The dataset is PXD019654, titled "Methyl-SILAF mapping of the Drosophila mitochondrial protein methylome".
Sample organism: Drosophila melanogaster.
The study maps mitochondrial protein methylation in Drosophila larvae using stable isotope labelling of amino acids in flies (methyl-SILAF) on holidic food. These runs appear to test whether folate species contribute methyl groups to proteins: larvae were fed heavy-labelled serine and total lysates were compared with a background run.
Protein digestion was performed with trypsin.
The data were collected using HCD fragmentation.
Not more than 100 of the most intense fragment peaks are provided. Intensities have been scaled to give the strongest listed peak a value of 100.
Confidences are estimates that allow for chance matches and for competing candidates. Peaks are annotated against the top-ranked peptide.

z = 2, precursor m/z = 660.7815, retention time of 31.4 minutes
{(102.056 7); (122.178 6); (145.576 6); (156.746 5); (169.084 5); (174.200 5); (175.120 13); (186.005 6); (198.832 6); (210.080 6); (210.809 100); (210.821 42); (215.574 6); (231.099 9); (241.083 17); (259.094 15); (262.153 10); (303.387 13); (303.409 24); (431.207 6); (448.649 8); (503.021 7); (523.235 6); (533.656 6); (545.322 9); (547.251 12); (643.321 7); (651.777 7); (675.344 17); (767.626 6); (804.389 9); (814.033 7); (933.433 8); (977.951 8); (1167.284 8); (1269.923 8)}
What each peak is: 102.056 = a1, 175.120 = y1, 231.099 = a2, 241.083 = b2-H2O, 259.094 = b2, 547.251 = y4, 651.777 = p-H2O^2, 675.344 = y5, 804.389 = y6, 933.433 = y7
Ranked matches:
1. EEEEEKENER [99%]
Mods: none; Calculated mass: 1319.5477 Da; Share of listed intensity explained: 26%; Organism: Drosophila melanogaster; Precursor neutral mass: 1319.548 Da; Order not fixed by the main ion series: E7-E9